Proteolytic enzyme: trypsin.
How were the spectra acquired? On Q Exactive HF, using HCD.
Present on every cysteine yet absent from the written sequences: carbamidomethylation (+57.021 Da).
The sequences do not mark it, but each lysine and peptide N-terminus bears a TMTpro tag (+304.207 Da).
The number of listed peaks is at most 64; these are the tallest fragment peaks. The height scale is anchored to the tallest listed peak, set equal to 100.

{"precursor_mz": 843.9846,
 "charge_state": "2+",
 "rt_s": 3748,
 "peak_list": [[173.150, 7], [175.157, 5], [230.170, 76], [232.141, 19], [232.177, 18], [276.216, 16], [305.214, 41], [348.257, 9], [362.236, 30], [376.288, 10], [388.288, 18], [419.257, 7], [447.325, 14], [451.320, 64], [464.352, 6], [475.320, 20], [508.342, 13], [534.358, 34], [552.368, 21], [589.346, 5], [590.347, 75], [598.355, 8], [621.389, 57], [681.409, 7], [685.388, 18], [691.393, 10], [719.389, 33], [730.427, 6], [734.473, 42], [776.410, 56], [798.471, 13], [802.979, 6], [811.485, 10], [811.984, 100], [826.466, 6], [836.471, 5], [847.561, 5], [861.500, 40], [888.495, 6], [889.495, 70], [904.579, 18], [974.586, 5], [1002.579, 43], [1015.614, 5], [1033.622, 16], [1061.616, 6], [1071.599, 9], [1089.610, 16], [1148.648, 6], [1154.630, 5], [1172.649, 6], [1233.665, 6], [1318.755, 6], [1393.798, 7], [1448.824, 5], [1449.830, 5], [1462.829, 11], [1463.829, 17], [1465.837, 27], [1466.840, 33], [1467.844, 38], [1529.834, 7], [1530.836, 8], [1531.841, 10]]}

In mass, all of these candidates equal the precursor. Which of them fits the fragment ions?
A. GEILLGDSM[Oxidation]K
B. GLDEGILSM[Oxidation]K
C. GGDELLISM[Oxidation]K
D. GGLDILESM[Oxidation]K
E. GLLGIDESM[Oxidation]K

The answer is GLDEGILSM[Oxidation]K, option B.

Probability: 99%
Assigned peaks: 305.214 -> cleaved tag, 362.236 -> b1, 447.325 -> a2, 451.320 -> y1, 475.320 -> b2, 534.358 -> y2-CH4SO, 590.347 -> b3, 598.355 -> y2, 621.389 -> y3-CH4SO, 685.388 -> y3, 691.393 -> a4, 719.389 -> b4, 734.473 -> y4-CH4SO, 776.410 -> b5, 798.471 -> y4, 811.984 -> precursor-CH4SO++, 847.561 -> y5-CH4SO, 861.500 -> a6, 889.495 -> b6, 904.579 -> y6-CH4SO, 974.586 -> a7, 1002.579 -> b7, 1033.622 -> y7-CH4SO, 1061.616 -> a8, 1071.599 -> b8-H2O, 1089.610 -> b8, 1148.648 -> y8-CH4SO, 1172.649 -> b9-CH4SO